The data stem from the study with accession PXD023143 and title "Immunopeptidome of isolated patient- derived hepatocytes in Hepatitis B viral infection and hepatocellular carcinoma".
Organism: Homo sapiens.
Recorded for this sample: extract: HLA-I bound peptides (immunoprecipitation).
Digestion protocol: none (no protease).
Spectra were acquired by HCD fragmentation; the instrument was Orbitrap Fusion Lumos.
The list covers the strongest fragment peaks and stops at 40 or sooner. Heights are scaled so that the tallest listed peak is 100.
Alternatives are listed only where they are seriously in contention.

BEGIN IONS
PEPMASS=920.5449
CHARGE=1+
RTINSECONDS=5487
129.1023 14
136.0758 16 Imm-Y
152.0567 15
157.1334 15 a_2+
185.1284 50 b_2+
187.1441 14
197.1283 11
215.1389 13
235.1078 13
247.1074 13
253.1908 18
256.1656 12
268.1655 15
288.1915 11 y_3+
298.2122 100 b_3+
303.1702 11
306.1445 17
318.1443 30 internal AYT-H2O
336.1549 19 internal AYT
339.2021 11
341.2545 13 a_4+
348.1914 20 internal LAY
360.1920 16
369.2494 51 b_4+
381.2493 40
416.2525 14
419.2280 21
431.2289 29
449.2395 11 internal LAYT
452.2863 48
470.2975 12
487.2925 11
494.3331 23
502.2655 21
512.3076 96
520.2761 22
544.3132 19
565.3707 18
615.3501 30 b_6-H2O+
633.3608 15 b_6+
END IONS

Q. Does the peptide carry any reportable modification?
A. No.

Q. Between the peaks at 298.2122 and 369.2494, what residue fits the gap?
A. The spacing comes out at 71.0372. That corresponds to alanine (A), residue mass 71.0371.

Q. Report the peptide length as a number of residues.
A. A total of 9 residues.

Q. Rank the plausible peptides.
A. ALLAYTLGV
Confidence in the match: probable
Close rivals: ALLATYLGV [outside chance]
The peaks leave doubt about the order of one residue pair.

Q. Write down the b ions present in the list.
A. b2, b3, b4 and b6.

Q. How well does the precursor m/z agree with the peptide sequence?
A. Theoretical m/z = 920.5451, thus error = -0.3 ppm.

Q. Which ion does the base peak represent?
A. You are looking at b_3+ at m/z 298.2122, which corresponds to the first 3 residues (ALL), charge 1+.

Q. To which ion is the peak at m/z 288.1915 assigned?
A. m/z 288.1915 corresponds to y_3+, i.e. the last 3 residues (LGV), charge 1+.